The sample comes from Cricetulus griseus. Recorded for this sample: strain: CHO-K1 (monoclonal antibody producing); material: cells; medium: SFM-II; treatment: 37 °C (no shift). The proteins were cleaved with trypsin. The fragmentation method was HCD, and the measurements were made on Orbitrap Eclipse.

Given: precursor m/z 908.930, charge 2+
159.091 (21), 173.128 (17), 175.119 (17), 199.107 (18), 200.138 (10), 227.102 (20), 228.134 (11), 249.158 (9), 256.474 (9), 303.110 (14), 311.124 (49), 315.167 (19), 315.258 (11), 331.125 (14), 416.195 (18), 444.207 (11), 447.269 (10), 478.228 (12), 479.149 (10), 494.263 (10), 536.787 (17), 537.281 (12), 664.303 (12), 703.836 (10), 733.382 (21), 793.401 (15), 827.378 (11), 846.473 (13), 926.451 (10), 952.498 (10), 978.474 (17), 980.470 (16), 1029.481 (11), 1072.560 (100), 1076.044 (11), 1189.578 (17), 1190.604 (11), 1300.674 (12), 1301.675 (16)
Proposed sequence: SLNYWSNLLGMNIYE
Match probability: 90%
Could also be: none in contention
Modifications: none; Theoretical neutral mass: 1815.8502 Da; Bonds covered: 6 of 14; Organism: Cricetulus griseus; Peptide ends: one end was not made by the enzyme; Residues the ladder does not order: S1-N3, S6-N7, L9-I13, Y14-E15
Fragment ions: y2 (311.124) | Imm-W (159.091) | b3 (315.167) | internal-LGMN (416.195) | b8 (978.474) | a2 (173.128) | internal-GMN (303.110) | b5 (664.303) | b4 (478.228) | y8 (952.498)